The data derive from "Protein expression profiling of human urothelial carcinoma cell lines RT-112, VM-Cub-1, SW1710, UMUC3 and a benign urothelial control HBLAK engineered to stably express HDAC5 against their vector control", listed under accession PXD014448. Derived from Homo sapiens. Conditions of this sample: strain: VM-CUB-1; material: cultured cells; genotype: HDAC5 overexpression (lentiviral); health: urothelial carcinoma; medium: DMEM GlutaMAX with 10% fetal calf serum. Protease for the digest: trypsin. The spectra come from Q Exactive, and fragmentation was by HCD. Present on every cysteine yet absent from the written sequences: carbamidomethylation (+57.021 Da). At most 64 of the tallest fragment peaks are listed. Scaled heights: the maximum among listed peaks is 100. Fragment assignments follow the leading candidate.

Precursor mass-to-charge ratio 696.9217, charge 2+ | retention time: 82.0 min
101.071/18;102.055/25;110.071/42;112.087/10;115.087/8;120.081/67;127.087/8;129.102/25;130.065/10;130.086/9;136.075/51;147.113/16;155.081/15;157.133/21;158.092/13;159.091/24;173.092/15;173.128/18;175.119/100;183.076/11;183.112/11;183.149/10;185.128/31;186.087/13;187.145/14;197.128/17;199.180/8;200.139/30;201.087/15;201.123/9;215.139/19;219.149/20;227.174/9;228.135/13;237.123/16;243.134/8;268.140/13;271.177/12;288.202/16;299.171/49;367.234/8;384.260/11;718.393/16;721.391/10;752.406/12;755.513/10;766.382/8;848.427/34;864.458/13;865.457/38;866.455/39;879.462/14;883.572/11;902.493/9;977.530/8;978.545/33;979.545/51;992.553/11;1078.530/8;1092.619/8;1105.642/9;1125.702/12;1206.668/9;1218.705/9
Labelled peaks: immonium Q (101.071); immonium E (102.055); immonium R-NH3 (112.087); y_1-NH3 (158.092); y_1 (175.119); b_2 (268.140); y_2-NH3 (271.177); y_2 (288.202); y_3-NH3 (384.260); y_6 (755.513); b_6 (766.382); b_7 (879.462); y_7 (883.572); b_8 (992.553); b_9 (1105.642); y_9 (1125.702); b_10 (1218.705)
Best hit: (-17.03)-QRLEQQLLILR
ID confidence: 0.99
Modifications: cyclisation to pyroglutamate on the N-terminus
Precursor error: +2.8 ppm
Intensity explained: 25%
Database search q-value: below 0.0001
Protein match: Histone deacetylase 5 (HDAC5, Q9UQL6)
Protein positions: 158-168
Measured neutral mass: 1391.829 Da
Order not shown by the fragments: Q1-R2, L3-E4